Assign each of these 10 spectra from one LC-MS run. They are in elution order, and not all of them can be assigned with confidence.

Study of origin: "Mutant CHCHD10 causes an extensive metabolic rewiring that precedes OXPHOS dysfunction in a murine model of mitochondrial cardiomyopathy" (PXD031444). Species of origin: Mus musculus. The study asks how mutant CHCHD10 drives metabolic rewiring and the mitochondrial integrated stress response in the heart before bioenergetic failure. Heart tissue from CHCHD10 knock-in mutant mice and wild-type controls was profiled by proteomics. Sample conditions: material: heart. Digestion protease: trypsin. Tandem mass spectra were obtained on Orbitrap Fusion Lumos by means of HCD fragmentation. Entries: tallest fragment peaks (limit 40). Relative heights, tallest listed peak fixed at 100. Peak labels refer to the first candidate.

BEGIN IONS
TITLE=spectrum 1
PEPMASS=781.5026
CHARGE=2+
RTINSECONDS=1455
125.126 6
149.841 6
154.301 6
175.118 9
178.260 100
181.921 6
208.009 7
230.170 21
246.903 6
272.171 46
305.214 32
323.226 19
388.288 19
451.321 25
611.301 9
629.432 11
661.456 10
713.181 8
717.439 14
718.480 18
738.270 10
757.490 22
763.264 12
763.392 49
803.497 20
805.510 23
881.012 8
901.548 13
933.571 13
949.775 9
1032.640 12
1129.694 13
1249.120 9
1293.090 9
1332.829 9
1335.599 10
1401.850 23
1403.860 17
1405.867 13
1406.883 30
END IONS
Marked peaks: 451.321 [y(1) +K[TMTpro]] | 661.456 [y(3) +PL] | 718.480 [y(4) +G] | 805.510 [y(5) +S] | 933.571 [y(6) +Q] | 1032.640 [y(7) +V] | 1129.694 [y(8) +P] | 629.432 [b(3) +K[TMTpro]PV] | 757.490 [b(4) +Q] | 901.548 [b(6) +SG] | 305.214 [whole tag]
Candidate: K[TMTpro]PVQSGPLK[TMTpro] (0.95)
Chemical formula: C59[13C]14H126N14[15N]4O18
Precursor error: +3.7 ppm
Matched intensity: 28%
Bonds covered: 7 of 8
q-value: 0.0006

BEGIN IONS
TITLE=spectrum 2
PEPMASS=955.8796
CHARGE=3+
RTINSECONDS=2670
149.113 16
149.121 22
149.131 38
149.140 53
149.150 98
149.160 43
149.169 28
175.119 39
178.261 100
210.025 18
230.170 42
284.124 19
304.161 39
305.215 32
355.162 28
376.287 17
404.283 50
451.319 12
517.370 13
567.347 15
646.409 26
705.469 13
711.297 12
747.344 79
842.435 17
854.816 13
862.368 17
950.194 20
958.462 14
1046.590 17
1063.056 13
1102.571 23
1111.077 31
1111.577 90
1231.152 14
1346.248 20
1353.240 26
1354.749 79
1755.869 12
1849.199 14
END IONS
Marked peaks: 175.119 [y(1) +R] | 304.161 [y(2) +E] | 747.344 [y(5) +QWE] | 862.368 [y(6) +D] | 404.283 [b(1) +[TMTpro]-V] | 517.370 [b(2) +L] | 646.409 [b(3) +E] | 376.287 [a(1)] | 305.215 [whole tag]
Candidate: [TMTpro]-VLEQHK[TMTpro]LNK[TMTpro]DQWEER via the M+1 peak (0.75); or [TMTpro]-VLEQHK[TMTpro]LTK[TMTpro]EQWEER (0.20)
The fragments do not clearly separate these candidates.

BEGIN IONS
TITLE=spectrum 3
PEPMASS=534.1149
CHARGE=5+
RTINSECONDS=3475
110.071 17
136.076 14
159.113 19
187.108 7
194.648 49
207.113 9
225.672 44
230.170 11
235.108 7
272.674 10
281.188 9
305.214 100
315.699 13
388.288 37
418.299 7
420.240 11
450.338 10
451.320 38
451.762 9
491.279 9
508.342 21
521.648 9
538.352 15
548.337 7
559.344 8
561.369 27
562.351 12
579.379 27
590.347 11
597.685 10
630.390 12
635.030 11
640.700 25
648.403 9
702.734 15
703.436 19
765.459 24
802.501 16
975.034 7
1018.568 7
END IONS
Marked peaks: 451.320 [y(1) +K[TMTpro]] | 579.379 [y(2) +Q] | 765.459 [y(3) +W] | 451.762 [y(4)²⁺ +H] | 521.648 [y(7)³⁺ +LK[TMTpro]D] | 559.344 [y(8)³⁺ +I] | 597.685 [y(9)³⁺ +D] | 640.700 [y(10)³⁺ +E] | 702.734 [y(12)³⁺ +SV] | 561.369 [b(2) +K[TMTpro]Q] | 281.188 [b(2)²⁺] | 648.403 [b(3) +S] | 562.351 [y(2)-NH3] | 272.674 [b(2)-NH3²⁺] | 630.390 [b(3)-H2O] | 315.699 [b(3)-H2O²⁺] | 110.071 [imm(H)] | 305.214 [whole tag]
Candidate: K[TMTpro]QSVEDILK[TMTpro]DHWQK[TMTpro] (0.60); or [TMTpro]-KQSVEDILK[TMTpro]DHWQK[TMTpro] (0.40)
The doubt is over which residue is modified.

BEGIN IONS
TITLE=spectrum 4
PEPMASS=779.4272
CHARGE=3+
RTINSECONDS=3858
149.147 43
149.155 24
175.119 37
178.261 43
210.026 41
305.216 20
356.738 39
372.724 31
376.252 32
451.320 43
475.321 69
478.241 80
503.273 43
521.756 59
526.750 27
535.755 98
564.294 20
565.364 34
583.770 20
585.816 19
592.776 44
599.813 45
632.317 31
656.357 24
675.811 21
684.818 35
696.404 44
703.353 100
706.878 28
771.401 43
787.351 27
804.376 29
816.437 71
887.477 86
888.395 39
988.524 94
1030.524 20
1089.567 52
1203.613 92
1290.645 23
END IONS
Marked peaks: 451.320 [y(1) +K[TMTpro]] | 565.364 [y(2) +N] | 696.404 [y(3) +M] | 1030.524 [b(6)] | 564.294 [b(7)²⁺ +P] | 599.813 [b(8)²⁺ +A] | 656.357 [b(9)²⁺ +L] | 706.878 [b(10)²⁺ +T] | 771.401 [b(11)²⁺ +E] | 305.216 [whole tag]
Candidate: [TMTpro]-RYEGGYPALTEVMNK[TMTpro] (0.99)
Chemical formula: C92[13C]14H168N22[15N]4O30S
Precursor error: +4.5 ppm
Matched intensity: 18%
Bonds covered: 9 of 14
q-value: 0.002

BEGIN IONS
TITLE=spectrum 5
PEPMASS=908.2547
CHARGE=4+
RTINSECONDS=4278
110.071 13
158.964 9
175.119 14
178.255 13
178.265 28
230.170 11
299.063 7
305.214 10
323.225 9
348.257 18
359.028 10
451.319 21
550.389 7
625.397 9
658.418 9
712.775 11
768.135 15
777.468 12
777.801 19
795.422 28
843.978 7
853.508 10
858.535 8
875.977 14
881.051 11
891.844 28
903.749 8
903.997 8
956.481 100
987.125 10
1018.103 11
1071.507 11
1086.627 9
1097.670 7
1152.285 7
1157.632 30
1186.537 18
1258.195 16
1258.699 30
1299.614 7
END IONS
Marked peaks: 175.119 [y(1) +R] | 956.481 [y(8)] | 1071.507 [y(9) +D] | 1186.537 [y(10) +D] | 1299.614 [y(11) +L] | 881.051 [b(10)²⁺] | 625.397 [b(11)³⁺ +I] | 987.125 [b(12)²⁺ +V] | 658.418 [b(12)³⁺] | 712.775 [b(13)³⁺ +Y] | 777.468 [b(15)³⁺ +GH] | 853.508 [b(17)³⁺ +LD] | 891.844 [b(18)³⁺ +D] | 903.749 [precursor-NH3⁴⁺] | 110.071 [imm(H)] | 305.214 [whole tag] | 777.801 [b(15)³⁺ 13C] | 903.997 [precursor-NH3⁴⁺ 13C]
Candidate: [TMTpro]-LNRPLTLSEK[TMTpro]IVYGHLDDPANQEIER via the M+1 peak (0.90)
Chemical formula: C148[13C]14H264N40[15N]4O49
Matched intensity: 49%
Bonds covered: 9 of 25
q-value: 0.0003

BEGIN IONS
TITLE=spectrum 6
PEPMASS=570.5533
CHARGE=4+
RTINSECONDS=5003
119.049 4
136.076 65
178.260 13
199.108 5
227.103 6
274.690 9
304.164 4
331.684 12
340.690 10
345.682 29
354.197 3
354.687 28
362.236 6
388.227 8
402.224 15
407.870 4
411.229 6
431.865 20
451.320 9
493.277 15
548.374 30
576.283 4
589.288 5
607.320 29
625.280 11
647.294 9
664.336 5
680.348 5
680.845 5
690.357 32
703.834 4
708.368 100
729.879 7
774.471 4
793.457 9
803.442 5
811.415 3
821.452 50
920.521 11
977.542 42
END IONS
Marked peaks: 451.320 [y(1) +K[TMTpro]] | 548.374 [y(2) +P] | 274.690 [y(2)²⁺] | 774.471 [y(4) +PE] | 680.348 [y(9)²⁺] | 729.879 [y(10)²⁺ +V] | 362.236 [b(1) +[TMTpro]-G] | 493.277 [b(2) +M] | 607.320 [b(3) +N] | 708.368 [b(4) +T] | 821.452 [b(5) +L] | 920.521 [b(6) +V] | 977.542 [b(7) +G] | 690.357 [b(4)-H2O] | 803.442 [b(5)-H2O] | 793.457 [a(5)] | 199.108 [int(PE-CO)] | 227.103 [int(PE)] | 136.076 [imm(Y)] | 680.845 [y(9)²⁺ 13C]
Candidate: [TMTpro]-GMNTLVGYDLVPEPK[TMTpro] with a calcium ion in place of two protons (+37.947 Da); the site is not settled (0.90)

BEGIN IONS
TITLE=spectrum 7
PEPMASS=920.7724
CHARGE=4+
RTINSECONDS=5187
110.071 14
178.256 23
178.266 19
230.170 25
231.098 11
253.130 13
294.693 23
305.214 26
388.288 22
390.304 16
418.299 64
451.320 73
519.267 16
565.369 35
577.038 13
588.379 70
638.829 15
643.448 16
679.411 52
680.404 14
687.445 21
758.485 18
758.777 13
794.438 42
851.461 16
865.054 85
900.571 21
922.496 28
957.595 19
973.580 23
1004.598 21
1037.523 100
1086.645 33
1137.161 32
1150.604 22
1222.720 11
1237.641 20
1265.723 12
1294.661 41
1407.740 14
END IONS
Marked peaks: 451.320 [y(1) +K[TMTpro]] | 588.379 [y(2) +H] | 294.693 [y(2)²⁺] | 687.445 [y(3) +V] | 758.485 [y(4) +A] | 973.580 [y(6) +SQ] | 865.054 [y(10)²⁺] | 577.038 [y(10)³⁺] | 900.571 [y(11)²⁺ +A] | 957.595 [y(12)²⁺ +N] | 1137.161 [y(15)²⁺ +TEE] | 1265.723 [y(18)²⁺ +SGI] | 418.299 [b(1) +[TMTpro]-I] | 565.369 [b(2) +F] | 679.411 [b(3) +N] | 794.438 [b(4) +S[Formyl]] | 851.461 [b(5) +G] | 922.496 [b(6) +A] | 1037.523 [b(7) +D] | 1150.604 [b(8) +L] | 1237.641 [b(9) +S] | 1294.661 [b(10) +G] | 1407.740 [b(11) +I] | 390.304 [a(1)] | 231.098 [int(TE)] | 643.448 [int(PLK[TMTpro])] | 110.071 [imm(H)] | 305.214 [whole tag]
Candidate: [TMTpro]-IFNS[Formyl]GADLSGITEENAPLK[TMTpro]LSQAVHK[TMTpro] (0.90)
Chemical formula: C145[13C]21H270N36[15N]6O50
Precursor error: +5.5 ppm
Matched intensity: 80%
Bonds covered: 19 of 25
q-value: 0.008

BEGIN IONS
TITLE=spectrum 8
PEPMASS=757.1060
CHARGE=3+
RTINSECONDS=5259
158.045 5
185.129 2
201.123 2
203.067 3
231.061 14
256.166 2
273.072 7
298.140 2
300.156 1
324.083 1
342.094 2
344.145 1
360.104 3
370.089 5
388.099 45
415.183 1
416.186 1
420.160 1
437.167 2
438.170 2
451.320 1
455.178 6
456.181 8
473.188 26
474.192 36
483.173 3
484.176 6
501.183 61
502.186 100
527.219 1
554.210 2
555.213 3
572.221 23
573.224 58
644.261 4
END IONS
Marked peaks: 451.320 [y(1) +K[TMTpro]]
Candidate: [TMTpro]-SDVINLTEQVQWVK[TMTpro] via the M+2 peak (0.45); or [TMTpro]-HLK[TMTpro]ASRHGYC[Carbamidomethyl]K[TMTpro] (0.10)
The fragments do not clearly separate these candidates.

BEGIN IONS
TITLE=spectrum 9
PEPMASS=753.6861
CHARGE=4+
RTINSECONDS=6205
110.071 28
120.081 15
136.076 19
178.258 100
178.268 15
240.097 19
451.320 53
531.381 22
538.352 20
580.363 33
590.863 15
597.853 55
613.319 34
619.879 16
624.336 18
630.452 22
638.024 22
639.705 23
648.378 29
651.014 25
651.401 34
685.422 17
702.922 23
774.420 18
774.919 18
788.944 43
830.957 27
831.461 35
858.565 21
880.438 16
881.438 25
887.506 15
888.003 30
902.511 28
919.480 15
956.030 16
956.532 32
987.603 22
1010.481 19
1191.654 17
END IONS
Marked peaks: -
Candidate: no reliable match

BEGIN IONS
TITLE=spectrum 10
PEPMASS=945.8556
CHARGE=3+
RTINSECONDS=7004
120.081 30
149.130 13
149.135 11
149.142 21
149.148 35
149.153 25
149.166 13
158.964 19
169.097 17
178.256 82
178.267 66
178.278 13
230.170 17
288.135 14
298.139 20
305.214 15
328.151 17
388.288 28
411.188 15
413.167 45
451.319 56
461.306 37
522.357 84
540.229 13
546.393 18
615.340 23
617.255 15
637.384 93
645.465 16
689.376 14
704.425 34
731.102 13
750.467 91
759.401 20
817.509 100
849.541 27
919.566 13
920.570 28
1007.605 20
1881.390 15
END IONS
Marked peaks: 451.319 [y(1) +K[TMTpro]] | 522.357 [y(2) +A] | 637.384 [y(3) +D] | 750.467 [y(4) +I] | 849.541 [y(5) +V] | 920.570 [y(6) +A] | 1007.605 [y(7) +S] | 546.393 [b(2) +IK[TMTpro]] | 645.465 [b(3) +V] | 817.509 [b(5) +GD] | 615.340 [b(9)²⁺] | 169.097 [int(PA)] | 298.139 [int(PAE)] | 413.167 [int(DPAE)] | 617.255 [int(PAEDFG)] | 704.425 [int(K[TMTpro]VGD)] | 120.081 [imm(F)] | 305.214 [whole tag]
Candidate: IK[TMTpro]VGDPAEDFGTFFSAVIDAK[TMTpro] (0.99)
Chemical formula: C119[13C]14H205N25[15N]4O38
Precursor error: +3.5 ppm
Matched intensity: 59%
Bonds covered: 11 of 20
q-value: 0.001